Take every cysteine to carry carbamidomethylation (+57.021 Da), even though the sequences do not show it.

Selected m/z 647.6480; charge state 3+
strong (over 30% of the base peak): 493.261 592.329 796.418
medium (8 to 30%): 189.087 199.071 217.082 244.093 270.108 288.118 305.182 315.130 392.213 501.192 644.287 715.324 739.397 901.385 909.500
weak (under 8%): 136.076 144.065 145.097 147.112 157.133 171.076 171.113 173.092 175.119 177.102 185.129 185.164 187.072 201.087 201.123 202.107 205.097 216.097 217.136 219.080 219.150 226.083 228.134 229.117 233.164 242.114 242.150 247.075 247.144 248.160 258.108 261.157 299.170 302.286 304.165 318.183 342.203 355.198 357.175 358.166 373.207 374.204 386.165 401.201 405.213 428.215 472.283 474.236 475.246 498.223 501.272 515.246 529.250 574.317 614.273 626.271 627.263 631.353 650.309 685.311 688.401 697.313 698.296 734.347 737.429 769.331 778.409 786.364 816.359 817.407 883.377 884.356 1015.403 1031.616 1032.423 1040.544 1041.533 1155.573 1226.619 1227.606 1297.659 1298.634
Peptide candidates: {"DTAINEAADMLGFVTSGTK": "99%"}
Formula: C82H133N21O31S; Matched intensity: 84%; Bonds covered: 17 of 18; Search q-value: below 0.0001; From protein: Profilin (PFN1, D8LT76); Species: Ectocarpus siliculosus; Measured neutral mass: 1939.922 Da; Residues whose order the peaks leave open: D1-T2
Assigned peaks:
ion	m/z
y1	147.112
y2	248.160
y3	305.182
y4	392.213
y5	493.261
y6	592.329
y7	739.397
y8	796.418
y9	909.500
y10	1040.544
y11	1155.573
b2	217.082
b3	288.118
b4	401.201
b5	515.246
b6	644.287
b7	715.324
b8	786.364
b9	901.385
b10	1032.423
y4-H2O	374.204
y5-H2O	475.246
y6-H2O	574.317
y8-H2O	778.409
b2-H2O	199.071
b3-H2O	270.108
b5-NH3	498.223
b6-H2O	626.271
b6-NH3	627.263
b7-H2O	697.313
b7-NH3	698.296
b8-NH3	769.331
b9-H2O	883.377
b9-NH3	884.356
b10-NH3	1015.403
a2	189.087
a4	373.207
internal-TA-CO	145.097
internal-AI-CO	157.133
internal-LG	171.113
internal-TA	173.092
internal-GF-CO	177.102
internal-AI	185.129
internal-AD	187.072
internal-EA	201.087
internal-VT	201.123
internal-GF	205.097
internal-NE-CO	216.097
internal-DM-CO	219.080
internal-FV-CO	219.150
internal-NE-H2O	226.083
internal-IN	228.134
internal-NE	244.093
internal-DM	247.075
internal-FV	247.144
internal-AAD	258.108
internal-AIN	299.170
internal-GFV	304.165
internal-NEA	315.130
internal-LGF	318.183
internal-INE	357.175
internal-NEAA	386.165
internal-GFVT	405.213
internal-AINE	428.215

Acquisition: The origin of the sample is Ectocarpus siliculosus. Recorded for this sample: strain: Ec32; material: histones from isolated nuclei; extract: acid-extracted histones, SDS-PAGE gel band, protease digest. Digestion of the proteins employed trypsin. The instrument was Q Exactive HF-X, and the fragmentation method was HCD.